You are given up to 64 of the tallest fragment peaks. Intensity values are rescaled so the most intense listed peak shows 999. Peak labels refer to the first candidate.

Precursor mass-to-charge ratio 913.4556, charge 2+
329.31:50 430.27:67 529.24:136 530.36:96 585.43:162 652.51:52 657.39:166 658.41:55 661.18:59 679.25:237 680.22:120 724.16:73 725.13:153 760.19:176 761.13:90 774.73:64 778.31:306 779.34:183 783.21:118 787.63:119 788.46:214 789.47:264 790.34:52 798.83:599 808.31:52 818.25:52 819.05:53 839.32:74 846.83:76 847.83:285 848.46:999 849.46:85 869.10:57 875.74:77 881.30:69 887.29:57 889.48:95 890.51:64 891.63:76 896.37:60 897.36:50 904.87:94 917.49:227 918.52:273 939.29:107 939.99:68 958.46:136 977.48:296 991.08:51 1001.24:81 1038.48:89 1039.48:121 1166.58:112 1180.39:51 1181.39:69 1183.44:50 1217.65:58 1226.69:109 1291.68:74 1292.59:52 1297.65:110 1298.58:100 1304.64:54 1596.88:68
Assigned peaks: y6 (725.13); y9 +EPS (1038.48); y11 +QM (1297.65); b1 +[+229.1629]-V (329.31); b2 +T (430.27); b3 +V (529.24); b4 +Q (657.39); b5 +M (788.46); b6 +E (917.49); a6 (889.48); b4+i (658.41); y11+i (1298.58)
Match: [+229.1629]-VTVQMEPSDSYEVL
Est. probability: 90%
Mods: a TMT 6/10/11-plex tag on the N-terminus | Formula: C77[13C]4H129N16[15N]O28S | Theoretical neutral mass: 1824.9018 Da | Error: -2.8 ppm | Intensity explained: 18% | Bonds covered: 7 of 13 | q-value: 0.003 | Protein: Coatomer subunit gamma-2 (Copg2, D4ABY2) | Residues: 673-686 | Protein's organism: Rattus norvegicus

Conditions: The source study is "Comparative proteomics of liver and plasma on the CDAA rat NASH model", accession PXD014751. The origin of the sample is Rattus norvegicus. Sample conditions: strain: Han Wistar (RjHan:WI); time: 12 weeks on diet; diet: CDAA and CSAA animals mixed in one TMT plex. The digesting enzyme was trypsin. Data were collected with CID fragmentation on Orbitrap Fusion Lumos. Fragments were measured at unit resolution, so match them within 0.5 m/z.